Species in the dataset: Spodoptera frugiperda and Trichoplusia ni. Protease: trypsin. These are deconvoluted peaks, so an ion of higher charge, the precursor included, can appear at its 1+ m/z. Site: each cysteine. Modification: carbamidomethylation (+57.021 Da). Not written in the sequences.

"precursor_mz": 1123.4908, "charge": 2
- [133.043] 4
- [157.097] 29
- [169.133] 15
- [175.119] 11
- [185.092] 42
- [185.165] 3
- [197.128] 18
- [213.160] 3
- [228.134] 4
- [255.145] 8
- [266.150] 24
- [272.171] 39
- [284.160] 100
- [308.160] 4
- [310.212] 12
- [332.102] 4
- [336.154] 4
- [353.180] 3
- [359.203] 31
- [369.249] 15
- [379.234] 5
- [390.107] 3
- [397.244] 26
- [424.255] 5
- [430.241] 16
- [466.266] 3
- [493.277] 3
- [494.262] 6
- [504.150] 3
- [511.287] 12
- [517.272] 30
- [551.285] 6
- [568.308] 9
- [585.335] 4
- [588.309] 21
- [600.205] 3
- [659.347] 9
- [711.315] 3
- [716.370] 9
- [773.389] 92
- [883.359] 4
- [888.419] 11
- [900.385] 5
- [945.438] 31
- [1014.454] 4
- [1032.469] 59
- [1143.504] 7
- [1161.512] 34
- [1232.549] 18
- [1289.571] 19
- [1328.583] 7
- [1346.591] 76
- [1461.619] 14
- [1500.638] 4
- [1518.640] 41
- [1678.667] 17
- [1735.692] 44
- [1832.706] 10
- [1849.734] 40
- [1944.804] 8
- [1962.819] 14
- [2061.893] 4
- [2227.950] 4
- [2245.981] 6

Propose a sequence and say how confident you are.
1. SPVLNGCGDGGAESGDGGAASASPR (confidence 0.99)

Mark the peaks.
C(cam) immonium 133.04
a2 157.10
int PV-CO 169.13
y1 175.12
b2 185.09
int VL-CO 185.17
int PV 197.13
int VL 213.16
int LN 228.13
y2-NH3 255.15
b3-H2O 266.15
y2 272.17
b3 284.16
int PVL 310.21
int NGC 332.10
y3 359.20
a4 369.25
b4-H2O 379.23
int GCGD 390.11
b4 397.24
int PVLN 424.26
y4 430.24
b5-H2O 493.28
b5-NH3 494.26
b5 511.29
y5 517.27
b6-NH3 551.29
b6 568.31
y6 588.31
y7 659.35
b7-NH3 711.32
y8 716.37
y9 773.39
b9-NH3 883.36
y10 888.42
b9 900.39
y11 945.44
y12-H2O 1014.45
y12 1032.47
y13-H2O 1143.50
y13 1161.51
y14 1232.55
y15 1289.57
y16-H2O 1328.58
y16 1346.59
y17 1461.62
y18-H2O 1500.64
y18 1518.64
y19 1678.67
y20 1735.69
y21-NH3 1832.71
y21 1849.73
y22-H2O 1944.80
y22 1962.82
y23 2061.89
parent 2245.98

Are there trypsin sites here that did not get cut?
The peptide contains none.

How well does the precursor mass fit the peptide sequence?
We calculate m/z 1123.4906, so the error is +0.2 ppm.